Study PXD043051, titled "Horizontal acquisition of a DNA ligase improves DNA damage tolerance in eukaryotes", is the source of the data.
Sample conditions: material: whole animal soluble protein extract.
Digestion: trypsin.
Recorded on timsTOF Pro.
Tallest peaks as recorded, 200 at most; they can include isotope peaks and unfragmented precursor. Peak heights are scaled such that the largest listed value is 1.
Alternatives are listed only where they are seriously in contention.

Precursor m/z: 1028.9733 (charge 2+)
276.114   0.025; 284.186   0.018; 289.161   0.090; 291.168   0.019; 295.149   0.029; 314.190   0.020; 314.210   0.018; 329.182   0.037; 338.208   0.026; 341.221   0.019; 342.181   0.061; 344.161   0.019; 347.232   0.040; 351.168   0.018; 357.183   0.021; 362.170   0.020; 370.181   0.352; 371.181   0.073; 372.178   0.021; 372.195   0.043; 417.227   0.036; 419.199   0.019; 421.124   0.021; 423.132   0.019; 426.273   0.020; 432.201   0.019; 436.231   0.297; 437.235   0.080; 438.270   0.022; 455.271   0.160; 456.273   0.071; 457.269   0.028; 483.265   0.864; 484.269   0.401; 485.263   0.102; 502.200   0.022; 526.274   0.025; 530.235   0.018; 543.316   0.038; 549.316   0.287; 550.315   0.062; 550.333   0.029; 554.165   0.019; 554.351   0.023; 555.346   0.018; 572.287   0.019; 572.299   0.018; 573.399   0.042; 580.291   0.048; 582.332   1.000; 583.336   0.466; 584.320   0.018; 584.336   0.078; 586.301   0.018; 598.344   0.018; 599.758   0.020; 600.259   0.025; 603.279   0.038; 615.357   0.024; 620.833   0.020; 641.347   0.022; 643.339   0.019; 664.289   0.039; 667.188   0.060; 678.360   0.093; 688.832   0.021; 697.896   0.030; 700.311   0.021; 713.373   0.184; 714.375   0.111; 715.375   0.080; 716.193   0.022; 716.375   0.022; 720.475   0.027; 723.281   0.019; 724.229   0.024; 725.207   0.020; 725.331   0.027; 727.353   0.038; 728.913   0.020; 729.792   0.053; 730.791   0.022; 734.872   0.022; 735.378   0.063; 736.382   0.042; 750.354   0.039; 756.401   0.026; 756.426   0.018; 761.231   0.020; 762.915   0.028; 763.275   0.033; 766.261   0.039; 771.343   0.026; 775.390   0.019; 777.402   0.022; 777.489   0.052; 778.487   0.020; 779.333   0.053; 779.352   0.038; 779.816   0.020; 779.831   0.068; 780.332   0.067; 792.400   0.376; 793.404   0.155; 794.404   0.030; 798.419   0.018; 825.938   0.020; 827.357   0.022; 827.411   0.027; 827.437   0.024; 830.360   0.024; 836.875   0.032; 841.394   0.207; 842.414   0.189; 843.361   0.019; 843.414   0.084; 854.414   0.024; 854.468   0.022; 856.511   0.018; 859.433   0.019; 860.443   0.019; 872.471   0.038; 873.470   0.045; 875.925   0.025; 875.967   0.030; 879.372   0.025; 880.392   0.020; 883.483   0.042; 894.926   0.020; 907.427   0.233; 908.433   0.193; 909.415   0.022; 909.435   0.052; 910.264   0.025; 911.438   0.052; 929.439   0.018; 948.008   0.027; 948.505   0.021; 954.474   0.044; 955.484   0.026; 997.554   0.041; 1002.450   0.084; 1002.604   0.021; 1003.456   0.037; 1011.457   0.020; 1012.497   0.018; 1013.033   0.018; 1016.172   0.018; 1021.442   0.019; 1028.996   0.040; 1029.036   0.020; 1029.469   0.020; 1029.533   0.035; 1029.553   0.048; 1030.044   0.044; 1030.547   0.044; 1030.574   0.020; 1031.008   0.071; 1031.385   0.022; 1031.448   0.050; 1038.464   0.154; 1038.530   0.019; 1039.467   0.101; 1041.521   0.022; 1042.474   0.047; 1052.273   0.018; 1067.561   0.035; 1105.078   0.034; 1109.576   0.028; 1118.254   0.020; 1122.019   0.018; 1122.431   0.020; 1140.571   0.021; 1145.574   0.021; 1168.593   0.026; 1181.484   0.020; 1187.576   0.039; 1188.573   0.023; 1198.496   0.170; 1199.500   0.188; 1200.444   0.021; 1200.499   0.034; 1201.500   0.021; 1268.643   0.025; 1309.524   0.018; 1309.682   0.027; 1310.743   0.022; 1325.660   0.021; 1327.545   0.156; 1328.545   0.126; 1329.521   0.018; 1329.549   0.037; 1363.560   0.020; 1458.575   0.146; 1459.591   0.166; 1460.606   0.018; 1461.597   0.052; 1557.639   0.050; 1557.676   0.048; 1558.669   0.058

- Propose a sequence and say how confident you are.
  C(+57.02)LLIVMEC(+57.02)MDGGELFNR
P(correct): 99%

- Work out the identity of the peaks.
  y2 (289.161), y3-NH3 (419.199), int MEC(+57.02) (421.124), y3 (436.231), y3 13C (437.235), y4 (549.316), y4 13C (550.315), y10++ (599.758), y10++ 13C (600.259), y5 (678.360), y12++ (729.792), y6 (735.378), y6 13C (736.382), y13++ (779.333), y13++ 13C (779.831), y13++ 13C2 (780.332), y7 (792.400), y7 13C (793.404), y7 13C2 (794.404), y14-NH3++ (827.357), b7 (859.433), b7 13C (860.443), y8 (907.427), y8 13C (908.433), y8 13C2 (909.435), y9-NH3 (1021.442), y9 (1038.464), y9 13C (1039.467), y10-NH3 (1181.484), y10 (1198.496), y10 13C (1199.500), y10 13C2 (1200.499), y10 13C3 (1201.500), y11-H2O (1309.524), y11 (1327.545), y11 13C (1328.545), y11 13C2 (1329.549), y12 (1458.575), y12 13C (1459.591), y12 13C2 (1460.606), y13 (1557.639)

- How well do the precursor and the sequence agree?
  Against the calculated m/z of 1028.9698, the error is +3.4 ppm.

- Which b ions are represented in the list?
  b7.

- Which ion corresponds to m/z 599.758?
  It is y10++ at m/z 599.758: the last 10 residues (CMDGGELFNR), charge 2+.

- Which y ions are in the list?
  y2, y3, y4, y5, y6, y7, y8, y9, y10, y11, y12 and y13.